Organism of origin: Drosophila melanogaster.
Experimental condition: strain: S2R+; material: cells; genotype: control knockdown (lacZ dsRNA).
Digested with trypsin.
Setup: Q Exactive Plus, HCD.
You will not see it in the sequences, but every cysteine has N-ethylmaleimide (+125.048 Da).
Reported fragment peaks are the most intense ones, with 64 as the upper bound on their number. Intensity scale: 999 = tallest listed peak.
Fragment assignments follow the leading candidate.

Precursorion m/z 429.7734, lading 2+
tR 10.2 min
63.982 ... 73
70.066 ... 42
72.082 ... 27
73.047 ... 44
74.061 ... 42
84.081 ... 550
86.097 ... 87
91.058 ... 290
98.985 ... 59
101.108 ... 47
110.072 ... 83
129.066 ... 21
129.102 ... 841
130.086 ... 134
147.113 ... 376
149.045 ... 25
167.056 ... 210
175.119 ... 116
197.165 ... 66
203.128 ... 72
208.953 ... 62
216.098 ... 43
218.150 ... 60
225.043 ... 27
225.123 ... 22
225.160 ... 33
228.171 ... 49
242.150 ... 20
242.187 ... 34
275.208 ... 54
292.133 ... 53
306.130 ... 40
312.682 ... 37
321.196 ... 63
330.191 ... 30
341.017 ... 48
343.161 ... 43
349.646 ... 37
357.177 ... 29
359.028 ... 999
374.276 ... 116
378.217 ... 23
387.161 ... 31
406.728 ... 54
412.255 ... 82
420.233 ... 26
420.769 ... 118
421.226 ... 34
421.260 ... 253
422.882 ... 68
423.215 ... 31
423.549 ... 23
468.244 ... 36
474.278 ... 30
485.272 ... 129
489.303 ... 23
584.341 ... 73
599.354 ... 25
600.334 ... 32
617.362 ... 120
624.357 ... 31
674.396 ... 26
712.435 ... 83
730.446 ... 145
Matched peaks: 129.102 y1-H2O | 84.081 Imm-K-NH3 | 147.113 y1 | 421.260 precursor-NH3++ | 730.446 y6 | 130.086 y1-NH3 | 485.272 b4 | 617.362 y5 | 420.769 precursor-H2O++ | 374.276 y3 | 86.097 Imm-L/I | 712.435 b6 | 584.341 b5 | 275.208 y2 | 101.108 a1 | 343.161 int(QDV) | 468.244 b4-NH3 | 242.187 b2 | 225.160 b2-NH3 | 600.334 y5-NH3 | 357.177 int(IQD) | 72.082 Imm-V | 599.354 y5-H2O | 489.303 y4
Plausible peptides: {"KIQDVKK": "99%"}
Modifications: none
Formula: C38H71N11O11
Precursor error: -1.4 ppm
Intensity explained: 52%
Cleavages seen: 6 of 6
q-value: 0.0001
Measured neutral mass: 857.532 Da
Stretches of unproven order: none